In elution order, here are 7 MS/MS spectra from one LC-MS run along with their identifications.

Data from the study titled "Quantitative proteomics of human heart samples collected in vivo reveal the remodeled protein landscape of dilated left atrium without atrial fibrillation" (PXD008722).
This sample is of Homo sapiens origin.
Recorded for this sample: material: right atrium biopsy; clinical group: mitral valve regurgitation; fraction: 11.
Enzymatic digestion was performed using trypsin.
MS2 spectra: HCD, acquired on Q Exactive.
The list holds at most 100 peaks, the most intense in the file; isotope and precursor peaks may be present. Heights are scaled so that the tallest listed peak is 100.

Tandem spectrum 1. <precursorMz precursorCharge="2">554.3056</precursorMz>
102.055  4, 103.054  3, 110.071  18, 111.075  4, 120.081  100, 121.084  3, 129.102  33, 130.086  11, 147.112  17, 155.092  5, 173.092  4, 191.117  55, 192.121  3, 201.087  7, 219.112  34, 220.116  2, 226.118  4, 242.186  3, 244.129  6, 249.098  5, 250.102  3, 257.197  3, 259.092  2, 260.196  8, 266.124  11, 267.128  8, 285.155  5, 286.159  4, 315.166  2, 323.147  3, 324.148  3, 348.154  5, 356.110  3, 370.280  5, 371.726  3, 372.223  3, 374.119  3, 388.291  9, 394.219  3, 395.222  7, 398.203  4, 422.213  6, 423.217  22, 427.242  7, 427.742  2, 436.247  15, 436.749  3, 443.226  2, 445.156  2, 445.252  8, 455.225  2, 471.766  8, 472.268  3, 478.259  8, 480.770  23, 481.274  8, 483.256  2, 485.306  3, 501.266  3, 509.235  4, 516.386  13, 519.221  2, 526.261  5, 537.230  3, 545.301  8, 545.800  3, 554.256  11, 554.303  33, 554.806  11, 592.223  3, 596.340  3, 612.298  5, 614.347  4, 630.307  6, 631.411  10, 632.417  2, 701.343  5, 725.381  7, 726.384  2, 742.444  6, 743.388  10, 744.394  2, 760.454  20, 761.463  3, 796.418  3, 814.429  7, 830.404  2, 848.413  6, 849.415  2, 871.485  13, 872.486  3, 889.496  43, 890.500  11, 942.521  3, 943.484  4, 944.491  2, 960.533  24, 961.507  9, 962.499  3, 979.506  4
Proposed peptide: FAEEDKKLK [99%]
PTMs: none | Measured neutral mass: 1106.597 Da
Peak annotations:
| m/z | ion |
|---|---|
| 147.112 | y1 |
| 260.196 | y2 |
| 388.291 | y3 |
| 516.386 | y4 |
| 631.411 | y5 |
| 760.454 | y6 |
| 889.496 | y7 |
| 445.252 | y7²⁺ |
| 960.533 | y8 |
| 480.770 | y8²⁺ |
| 219.112 | b2 |
| 348.154 | b3 |
| 592.223 | b5 |
| 848.413 | b7 |
| 129.102 | y1-H2O |
| 130.086 | y1-NH3 |
| 242.186 | y2-H2O |
| 370.280 | y3-H2O |
| 742.444 | y6-H2O |
| 371.726 | y6-H2O²⁺ |
| 871.485 | y7-H2O |
| 436.247 | y7-H2O²⁺ |
| 942.521 | y8-H2O |
| 471.766 | y8-H2O²⁺ |
| 830.404 | b7-H2O |
| 943.484 | b8-H2O |
| 191.117 | a2 |
| 545.301 | parent-H2O²⁺ |
| 554.303 | parent²⁺ |
| 173.092 | AE-CO internal |
| 201.087 | AE internal |
| 244.129 | DK internal |
| 257.197 | KK internal |
| 259.092 | EE internal |
| 356.110 | EED-H2O internal |
| 372.223 | DKK internal |
| 374.119 | EED internal |
| 445.156 | AEED internal |
| 485.306 | DKKL internal |
| 501.266 | EDKK internal |
| 102.055 | E immonium |
| 120.081 | F immonium |
| 121.084 | F immonium 13C |
| 192.121 | a2 13C |
| 220.116 | b2 13C |
| 436.749 | y7-H2O²⁺ 13C |
| 472.268 | y8-H2O²⁺ 13C |
| 481.274 | y8²⁺ 13C |
| 545.800 | parent-H2O²⁺ 13C |
| 554.806 | parent²⁺ 13C |
| 632.417 | y5 13C |
| 761.463 | y6 13C |
| 849.415 | b7 13C |
| 872.486 | y7-H2O 13C |
| 890.500 | y7 13C |
| 944.491 | b8-H2O 13C |

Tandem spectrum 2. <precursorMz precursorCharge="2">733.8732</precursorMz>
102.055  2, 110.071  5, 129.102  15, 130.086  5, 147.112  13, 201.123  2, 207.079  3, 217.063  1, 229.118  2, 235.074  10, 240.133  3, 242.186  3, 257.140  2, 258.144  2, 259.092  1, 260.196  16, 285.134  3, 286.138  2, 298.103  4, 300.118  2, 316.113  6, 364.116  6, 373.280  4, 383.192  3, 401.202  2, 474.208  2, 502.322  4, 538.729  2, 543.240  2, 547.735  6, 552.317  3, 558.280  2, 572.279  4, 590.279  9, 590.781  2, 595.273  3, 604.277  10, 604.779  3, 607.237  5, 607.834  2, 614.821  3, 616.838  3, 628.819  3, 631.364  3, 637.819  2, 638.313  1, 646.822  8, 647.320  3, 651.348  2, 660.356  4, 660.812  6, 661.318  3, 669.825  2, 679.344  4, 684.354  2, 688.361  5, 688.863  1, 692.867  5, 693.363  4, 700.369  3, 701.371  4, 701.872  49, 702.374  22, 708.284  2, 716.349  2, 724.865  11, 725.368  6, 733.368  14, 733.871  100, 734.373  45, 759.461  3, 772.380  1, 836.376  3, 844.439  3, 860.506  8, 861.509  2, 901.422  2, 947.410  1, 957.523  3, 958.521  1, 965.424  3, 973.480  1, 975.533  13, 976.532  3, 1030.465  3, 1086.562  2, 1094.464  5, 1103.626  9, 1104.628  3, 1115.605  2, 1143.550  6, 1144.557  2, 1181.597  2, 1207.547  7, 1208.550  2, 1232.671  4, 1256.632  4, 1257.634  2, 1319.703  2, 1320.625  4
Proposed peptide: M(ox)SEKDTKEEILK [99%]
PTMs: oxidation on M1 | Measured neutral mass: 1465.732 Da
Peak annotations:
| m/z | ion |
|---|---|
| 147.112 | y1 |
| 260.196 | y2 |
| 373.280 | y3 |
| 502.322 | y4 |
| 631.364 | y5 |
| 759.461 | y6 |
| 860.506 | y7 |
| 975.533 | y8 |
| 1103.626 | y9 |
| 552.317 | y9²⁺ |
| 1232.671 | y10 |
| 616.838 | y10²⁺ |
| 1319.703 | y11 |
| 660.356 | y11²⁺ |
| 235.074 | b2 |
| 364.116 | b3 |
| 607.237 | b5 |
| 708.284 | b6 |
| 836.376 | b7 |
| 965.424 | b8 |
| 1094.464 | b9 |
| 547.735 | b9²⁺ |
| 1207.547 | b10 |
| 604.277 | b10²⁺ |
| 1320.625 | b11 |
| 129.102 | y1-H2O |
| 130.086 | y1-NH3 |
| 242.186 | y2-H2O |
| 957.523 | y8-H2O |
| 607.834 | y10-H2O²⁺ |
| 651.348 | y11-H2O²⁺ |
| 217.063 | b2-H2O |
| 300.118 | b3-CH4SO |
| 543.240 | b5-CH4SO |
| 772.380 | b7-CH4SO |
| 901.422 | b8-CH4SO |
| 947.410 | b8-H2O |
| 1030.465 | b9-CH4SO |
| 538.729 | b9-H2O²⁺ |
| 1143.550 | b10-CH4SO |
| 595.273 | b10-H2O²⁺ |
| 1256.632 | b11-CH4SO |
| 207.079 | a2 |
| 701.872 | parent-CH4SO²⁺ |
| 724.865 | parent-H2O²⁺ |
| 733.871 | parent²⁺ |
| 240.133 | EK-H2O internal |
| 258.144 | EK internal |
| 259.092 | EE internal |
| 102.055 | E immonium |
| 604.779 | b10²⁺ 13C |
| 702.374 | parent-CH4SO²⁺ 13C |
| 725.368 | parent-H2O²⁺ 13C |
| 734.373 | parent²⁺ 13C |
| 861.509 | y7 13C |
| 958.521 | y8-H2O 13C |
| 976.532 | y8 13C |
| 1104.628 | y9 13C |
| 1144.557 | b10-CH4SO 13C |
| 1208.550 | b10 13C |
| 1257.634 | b11-CH4SO 13C |

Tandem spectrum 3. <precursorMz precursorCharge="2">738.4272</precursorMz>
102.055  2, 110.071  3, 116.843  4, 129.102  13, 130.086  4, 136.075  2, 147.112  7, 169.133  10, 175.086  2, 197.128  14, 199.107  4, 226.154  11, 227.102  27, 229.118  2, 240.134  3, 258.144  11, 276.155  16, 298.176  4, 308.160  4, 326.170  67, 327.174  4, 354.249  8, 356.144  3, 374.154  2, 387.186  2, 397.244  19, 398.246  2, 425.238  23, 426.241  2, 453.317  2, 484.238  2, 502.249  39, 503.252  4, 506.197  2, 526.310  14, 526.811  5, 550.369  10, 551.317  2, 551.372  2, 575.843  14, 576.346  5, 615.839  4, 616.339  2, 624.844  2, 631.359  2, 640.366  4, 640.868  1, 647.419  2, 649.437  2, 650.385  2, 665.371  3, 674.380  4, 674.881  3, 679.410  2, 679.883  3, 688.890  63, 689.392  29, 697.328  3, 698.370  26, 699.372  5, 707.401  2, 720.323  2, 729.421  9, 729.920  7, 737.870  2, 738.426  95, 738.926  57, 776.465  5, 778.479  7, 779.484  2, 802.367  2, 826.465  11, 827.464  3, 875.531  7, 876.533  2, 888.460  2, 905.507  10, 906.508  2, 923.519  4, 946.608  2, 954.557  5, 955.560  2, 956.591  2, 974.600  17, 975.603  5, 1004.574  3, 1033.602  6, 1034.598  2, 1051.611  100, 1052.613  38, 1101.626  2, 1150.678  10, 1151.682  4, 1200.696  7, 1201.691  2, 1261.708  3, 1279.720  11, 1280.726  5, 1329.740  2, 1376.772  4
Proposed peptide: VPEVPKKPVPEEK [99%]
PTMs: none | Measured neutral mass: 1474.840 Da
Peak annotations:
| m/z | ion |
|---|---|
| 147.112 | y1 |
| 276.155 | y2 |
| 502.249 | y4 |
| 698.370 | y6 |
| 826.465 | y7 |
| 954.557 | y8 |
| 1051.611 | y9 |
| 526.310 | y9²⁺ |
| 1150.678 | y10 |
| 575.843 | y10²⁺ |
| 1279.720 | y11 |
| 640.366 | y11²⁺ |
| 1376.772 | y12 |
| 688.890 | y12²⁺ |
| 197.128 | b2 |
| 326.170 | b3 |
| 425.238 | b4 |
| 650.385 | b6 |
| 778.479 | b7 |
| 875.531 | b8 |
| 974.600 | b9 |
| 1200.696 | b11 |
| 1329.740 | b12 |
| 665.371 | b12²⁺ |
| 129.102 | y1-H2O |
| 130.086 | y1-NH3 |
| 258.144 | y2-H2O |
| 387.186 | y3-H2O |
| 484.238 | y4-H2O |
| 1033.602 | y9-H2O |
| 1261.708 | y11-H2O |
| 631.359 | y11-H2O²⁺ |
| 679.883 | y12-H2O²⁺ |
| 308.160 | b3-H2O |
| 956.591 | b9-H2O |
| 169.133 | a2 |
| 298.176 | a3 |
| 397.244 | a4 |
| 946.608 | a9 |
| 729.421 | parent-H2O²⁺ |
| 738.426 | parent²⁺ |
| 199.107 | PE-CO internal |
| 226.154 | PK internal |
| 227.102 | PE internal |
| 229.118 | EV internal |
| 354.249 | PKK internal |
| 356.144 | PEE internal |
| 453.317 | VPKK internal |
| 550.369 | PKKPV internal |
| 551.317 | PEVPK internal |
| 647.419 | PKKPVP internal |
| 679.410 | PEVPKK internal |
| 102.055 | E immonium |
| 327.174 | b3 13C |
| 398.246 | a4 13C |
| 426.241 | b4 13C |
| 503.252 | y4 13C |
| 526.811 | y9²⁺ 13C |
| 551.372 | PKKPV internal 13C |
| 576.346 | y10²⁺ 13C |
| 640.868 | y11²⁺ 13C |
| 689.392 | y12²⁺ 13C |
| 699.372 | y6 13C |
| 729.920 | parent-H2O²⁺ 13C |
| 738.926 | parent²⁺ 13C |
| 779.484 | b7 13C |
| 827.464 | y7 13C |
| 876.533 | b8 13C |
| 955.560 | y8 13C |
| 975.603 | b9 13C |
| 1034.598 | y9-H2O 13C |
| 1052.613 | y9 13C |
| 1151.682 | y10 13C |
| 1201.691 | b11 13C |
| 1280.726 | y11 13C |

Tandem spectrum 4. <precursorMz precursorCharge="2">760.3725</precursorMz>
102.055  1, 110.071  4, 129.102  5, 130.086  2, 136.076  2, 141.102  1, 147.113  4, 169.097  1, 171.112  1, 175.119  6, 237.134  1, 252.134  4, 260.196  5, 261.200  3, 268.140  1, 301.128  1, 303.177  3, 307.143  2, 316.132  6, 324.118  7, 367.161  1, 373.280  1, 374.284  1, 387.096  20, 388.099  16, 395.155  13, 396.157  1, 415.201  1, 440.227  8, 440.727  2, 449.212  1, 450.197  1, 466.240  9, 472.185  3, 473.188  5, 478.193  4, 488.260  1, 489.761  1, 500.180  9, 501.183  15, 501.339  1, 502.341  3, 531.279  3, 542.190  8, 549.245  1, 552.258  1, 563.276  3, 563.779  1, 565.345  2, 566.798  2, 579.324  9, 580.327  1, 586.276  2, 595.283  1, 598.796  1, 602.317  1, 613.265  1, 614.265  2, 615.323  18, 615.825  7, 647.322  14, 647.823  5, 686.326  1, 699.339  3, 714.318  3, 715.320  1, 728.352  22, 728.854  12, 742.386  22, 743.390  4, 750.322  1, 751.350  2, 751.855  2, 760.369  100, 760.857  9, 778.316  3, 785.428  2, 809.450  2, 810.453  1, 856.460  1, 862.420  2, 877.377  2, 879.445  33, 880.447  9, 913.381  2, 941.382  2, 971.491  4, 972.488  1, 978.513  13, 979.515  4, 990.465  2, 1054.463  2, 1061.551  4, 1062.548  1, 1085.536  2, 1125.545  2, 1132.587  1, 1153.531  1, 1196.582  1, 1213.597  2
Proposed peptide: (pyro)-QRALLGYADNQC(cam)K [90%]
PTMs: cyclisation to pyroglutamate on the N-terminus and carbamidomethylation on C12 | Measured neutral mass: 1518.730 Da
Peak annotations:
| m/z | ion |
|---|---|
| 147.113 | y1 |
| 307.143 | y2 |
| 549.245 | y4 |
| 268.140 | b2 |
| 565.345 | b5 |
| 785.428 | b7 |
| 856.460 | b8 |
| 971.491 | b9 |
| 1085.536 | b10 |
| 1213.597 | b11 |
| 129.102 | y1-H2O |
| 130.086 | y1-NH3 |
| 303.177 | b6-NH3²⁺ |
| 751.855 | parent-NH3²⁺ |
| 760.369 | parent²⁺ |
| 136.076 | Y immonium |
| 972.488 | b9 13C |

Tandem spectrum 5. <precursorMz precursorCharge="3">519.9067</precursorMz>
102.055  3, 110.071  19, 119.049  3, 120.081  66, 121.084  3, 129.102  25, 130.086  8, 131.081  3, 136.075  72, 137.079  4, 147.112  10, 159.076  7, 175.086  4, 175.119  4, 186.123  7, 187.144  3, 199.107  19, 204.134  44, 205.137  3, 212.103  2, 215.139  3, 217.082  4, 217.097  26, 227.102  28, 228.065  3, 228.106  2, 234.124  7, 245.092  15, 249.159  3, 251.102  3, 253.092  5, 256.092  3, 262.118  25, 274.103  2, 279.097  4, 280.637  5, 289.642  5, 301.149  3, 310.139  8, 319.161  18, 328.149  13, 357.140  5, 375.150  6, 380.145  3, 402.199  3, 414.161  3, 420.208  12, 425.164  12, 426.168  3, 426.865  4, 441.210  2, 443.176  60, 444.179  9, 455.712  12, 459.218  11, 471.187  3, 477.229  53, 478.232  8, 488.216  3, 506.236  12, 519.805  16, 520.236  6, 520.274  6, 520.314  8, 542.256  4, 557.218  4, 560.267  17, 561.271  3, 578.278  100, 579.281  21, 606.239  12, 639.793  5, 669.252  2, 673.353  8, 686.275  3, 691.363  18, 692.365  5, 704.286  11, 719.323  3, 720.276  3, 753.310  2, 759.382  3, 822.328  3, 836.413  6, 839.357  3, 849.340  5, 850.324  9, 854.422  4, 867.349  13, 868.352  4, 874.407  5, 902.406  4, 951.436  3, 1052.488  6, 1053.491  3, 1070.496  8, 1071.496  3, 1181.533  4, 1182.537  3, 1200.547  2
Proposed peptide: FNPETDYLTGTDGK [99%]
PTMs: none | Measured neutral mass: 1556.698 Da
Peak annotations:
| m/z | ion |
|---|---|
| 147.112 | y1 |
| 204.134 | y2 |
| 319.161 | y3 |
| 420.208 | y4 |
| 477.229 | y5 |
| 578.278 | y6 |
| 289.642 | y6²⁺ |
| 691.363 | y7 |
| 854.422 | y8 |
| 1070.496 | y10 |
| 262.118 | b2 |
| 488.216 | b4 |
| 704.286 | b6 |
| 867.349 | b7 |
| 129.102 | y1-H2O |
| 130.086 | y1-NH3 |
| 186.123 | y2-H2O |
| 301.149 | y3-H2O |
| 402.199 | y4-H2O |
| 459.218 | y5-H2O |
| 560.267 | y6-H2O |
| 280.637 | y6-H2O²⁺ |
| 673.353 | y7-H2O |
| 836.413 | y8-H2O |
| 951.436 | y9-H2O |
| 1052.488 | y10-H2O |
| 1181.533 | y11-H2O |
| 639.793 | y12-H2O²⁺ |
| 245.092 | b2-NH3 |
| 471.187 | b4-NH3 |
| 686.275 | b6-H2O |
| 849.340 | b7-H2O |
| 850.324 | b7-NH3 |
| 234.124 | a2 |
| 839.357 | a7 |
| 131.081 | TG-CO internal |
| 159.076 | TG internal |
| 187.144 | LT-CO internal |
| 199.107 | PE-CO internal |
| 212.103 | NP internal |
| 215.139 | LT internal |
| 217.082 | TD internal |
| 227.102 | PE internal |
| 251.102 | DY-CO internal |
| 256.092 | GTD-H2O internal |
| 274.103 | GTD internal |
| 279.097 | DY internal |
| 310.139 | PET-H2O internal |
| 328.149 | PET internal |
| 375.150 | TGTD internal |
| 380.145 | TDY internal |
| 443.176 | PETD internal |
| 606.239 | PETDY internal |
| 719.323 | PETDYL internal |
| 102.055 | E immonium |
| 120.081 | F immonium |
| 136.075 | Y immonium |
| 121.084 | F immonium 13C |
| 137.079 | Y immonium 13C |
| 205.137 | y2 13C |
| 228.106 | PE internal 13C |
| 444.179 | PETD internal 13C |
| 478.232 | y5 13C |
| 561.271 | y6-H2O 13C |
| 579.281 | y6 13C |
| 692.365 | y7 13C |
| 868.352 | b7 13C |
| 1053.491 | y10-H2O 13C |
| 1071.496 | y10 13C |
| 1182.537 | y11-H2O 13C |

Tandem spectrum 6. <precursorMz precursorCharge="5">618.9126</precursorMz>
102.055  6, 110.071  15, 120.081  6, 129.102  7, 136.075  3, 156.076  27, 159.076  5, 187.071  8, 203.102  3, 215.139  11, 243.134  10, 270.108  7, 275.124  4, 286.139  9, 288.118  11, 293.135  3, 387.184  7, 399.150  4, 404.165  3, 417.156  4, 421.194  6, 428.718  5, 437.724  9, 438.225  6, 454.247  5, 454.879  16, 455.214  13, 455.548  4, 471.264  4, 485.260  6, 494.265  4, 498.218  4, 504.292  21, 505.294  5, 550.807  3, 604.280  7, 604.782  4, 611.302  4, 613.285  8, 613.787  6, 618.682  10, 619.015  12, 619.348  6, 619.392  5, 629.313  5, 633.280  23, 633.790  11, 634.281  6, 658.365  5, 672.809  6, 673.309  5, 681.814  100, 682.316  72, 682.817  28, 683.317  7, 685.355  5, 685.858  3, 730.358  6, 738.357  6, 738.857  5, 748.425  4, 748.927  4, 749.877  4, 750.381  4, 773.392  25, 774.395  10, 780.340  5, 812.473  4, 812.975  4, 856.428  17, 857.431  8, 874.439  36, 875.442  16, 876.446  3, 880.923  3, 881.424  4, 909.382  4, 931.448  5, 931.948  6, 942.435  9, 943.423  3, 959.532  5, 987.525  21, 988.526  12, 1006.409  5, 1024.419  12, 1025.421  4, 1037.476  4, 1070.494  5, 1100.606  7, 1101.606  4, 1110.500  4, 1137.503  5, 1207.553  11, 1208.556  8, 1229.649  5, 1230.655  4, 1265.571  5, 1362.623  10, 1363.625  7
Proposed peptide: SRIFPGDTILETGEVIPPMKEFPDQHH [99%]
PTMs: none | Measured neutral mass: 3089.527 Da
Peak annotations:
| m/z | ion |
|---|---|
| 156.076 | y1 |
| 293.135 | y2 |
| 421.194 | y3 |
| 780.340 | y6 |
| 909.382 | y7 |
| 1037.476 | y8 |
| 1265.571 | y10 |
| 1362.623 | y11 |
| 681.814 | y11²⁺ |
| 454.879 | y11³⁺ |
| 738.357 | y12²⁺ |
| 880.923 | y15²⁺ |
| 931.448 | y16²⁺ |
| 504.292 | b4 |
| 658.365 | b6 |
| 773.392 | b7 |
| 874.439 | b8 |
| 437.724 | b8²⁺ |
| 987.525 | b9 |
| 494.265 | b9²⁺ |
| 1100.606 | b10 |
| 550.807 | b10²⁺ |
| 1229.649 | b11 |
| 275.124 | y2-H2O |
| 404.165 | y3-NH3 |
| 672.809 | y11-H2O²⁺ |
| 856.428 | b8-H2O |
| 428.718 | b8-H2O²⁺ |
| 485.260 | b9-H2O²⁺ |
| 685.355 | b13-H2O²⁺ |
| 749.877 | b14-H2O²⁺ |
| 959.532 | a9 |
| 159.076 | TG internal |
| 187.071 | GE internal |
| 215.139 | TI internal |
| 243.134 | LE internal |
| 270.108 | PGD internal |
| 286.139 | GEV internal |
| 288.118 | ETG internal |
| 387.184 | GDTI internal |
| 454.247 | PPMK internal |
| 730.358 | PPMKEF internal |
| 102.055 | E immonium |
| 110.071 | H immonium |
| 120.081 | F immonium |
| 438.225 | b8²⁺ 13C |
| 455.214 | y11³⁺ 13C |
| 455.548 | y11³⁺ 13C2 |
| 505.294 | b4 13C |
| 673.309 | y11-H2O²⁺ 13C |
| 682.316 | y11²⁺ 13C |
| 682.817 | y11²⁺ 13C2 |
| 683.317 | y11²⁺ 13C3 |
| 685.858 | b13-H2O²⁺ 13C |
| 738.857 | y12²⁺ 13C |
| 750.381 | b14-H2O²⁺ 13C |
| 774.395 | b7 13C |
| 857.431 | b8-H2O 13C |
| 875.442 | b8 13C |
| 876.446 | b8 13C2 |
| 881.424 | y15²⁺ 13C |
| 931.948 | y16²⁺ 13C |
| 988.526 | b9 13C |
| 1101.606 | b10 13C |
| 1230.655 | b11 13C |
| 1363.625 | y11 13C |

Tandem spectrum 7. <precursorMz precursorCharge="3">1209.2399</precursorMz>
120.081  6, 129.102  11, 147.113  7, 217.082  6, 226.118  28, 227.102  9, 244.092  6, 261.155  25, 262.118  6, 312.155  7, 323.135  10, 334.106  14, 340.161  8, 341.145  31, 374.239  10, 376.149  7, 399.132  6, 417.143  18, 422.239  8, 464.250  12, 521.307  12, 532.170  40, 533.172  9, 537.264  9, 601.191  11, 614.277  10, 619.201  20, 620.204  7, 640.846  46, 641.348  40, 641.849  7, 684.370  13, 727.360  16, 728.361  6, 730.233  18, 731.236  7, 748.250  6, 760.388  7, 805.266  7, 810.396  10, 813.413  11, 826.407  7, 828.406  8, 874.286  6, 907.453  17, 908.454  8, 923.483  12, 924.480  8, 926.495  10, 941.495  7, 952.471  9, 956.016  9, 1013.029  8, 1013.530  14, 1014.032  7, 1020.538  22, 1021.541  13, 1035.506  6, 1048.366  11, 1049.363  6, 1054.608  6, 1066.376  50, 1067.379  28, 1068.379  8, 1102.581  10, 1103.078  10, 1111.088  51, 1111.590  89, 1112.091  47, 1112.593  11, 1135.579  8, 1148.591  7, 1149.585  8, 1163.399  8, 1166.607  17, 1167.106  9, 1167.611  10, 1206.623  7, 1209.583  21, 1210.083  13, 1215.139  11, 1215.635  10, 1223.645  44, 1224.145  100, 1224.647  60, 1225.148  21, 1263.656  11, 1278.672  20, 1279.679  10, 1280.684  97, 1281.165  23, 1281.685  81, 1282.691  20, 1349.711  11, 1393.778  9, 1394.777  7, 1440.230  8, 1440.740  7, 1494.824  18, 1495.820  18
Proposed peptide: (pyro)-QSSMDSEGNFNPQPVDTSNITIPEKLEYFINK [99%]
PTMs: cyclisation to pyroglutamate on the N-terminus | Measured neutral mass: 3624.698 Da
Peak annotations:
| m/z | ion |
|---|---|
| 147.113 | y1 |
| 261.155 | y2 |
| 374.239 | y3 |
| 521.307 | y4 |
| 684.370 | y5 |
| 813.413 | y6 |
| 926.495 | y7 |
| 1280.684 | y10 |
| 640.846 | y10²⁺ |
| 1393.778 | y11 |
| 1494.824 | y12 |
| 1013.029 | y17²⁺ |
| 1111.088 | y19²⁺ |
| 1223.645 | y21²⁺ |
| 417.143 | b4 |
| 532.170 | b5 |
| 619.201 | b6 |
| 748.250 | b7 |
| 805.266 | b8 |
| 1066.376 | b10 |
| 129.102 | y1-H2O |
| 1166.607 | y9-NH3 |
| 1263.656 | y10-NH3 |
| 1102.581 | y19-NH3²⁺ |
| 1215.139 | y21-NH3²⁺ |
| 399.132 | b4-H2O |
| 601.191 | b6-H2O |
| 730.233 | b7-H2O |
| 1048.366 | b10-H2O |
| 1163.399 | b11-NH3 |
| 217.082 | SE internal |
| 226.118 | PQ internal |
| 227.102 | PE internal |
| 262.118 | NF internal |
| 312.155 | PVD internal |
| 334.106 | SMD internal |
| 340.161 | NPQ internal |
| 422.239 | PQPV internal |
| 537.264 | PQPVD internal |
| 614.277 | PVDTSN internal |
| 760.388 | PEKLEY internal |
| 120.081 | F immonium |
| 533.172 | b5 13C |
| 620.204 | b6 13C |
| 641.348 | y10²⁺ 13C |
| 641.849 | y10²⁺ 13C2 |
| 731.236 | b7-H2O 13C |
| 1013.530 | y17²⁺ 13C |
| 1014.032 | y17²⁺ 13C2 |
| 1049.363 | b10-H2O 13C |
| 1067.379 | b10 13C |
| 1068.379 | b10 13C2 |
| 1103.078 | y19-NH3²⁺ 13C |
| 1111.590 | y19²⁺ 13C |
| 1112.091 | y19²⁺ 13C2 |
| 1112.593 | y19²⁺ 13C3 |
| 1167.611 | y9-NH3 13C |
| 1215.635 | y21-NH3²⁺ 13C |
| 1224.145 | y21²⁺ 13C |
| 1224.647 | y21²⁺ 13C2 |
| 1225.148 | y21²⁺ 13C3 |
| 1281.685 | y10 13C |
| 1282.691 | y10 13C2 |
| 1394.777 | y11 13C |
| 1495.820 | y12 13C |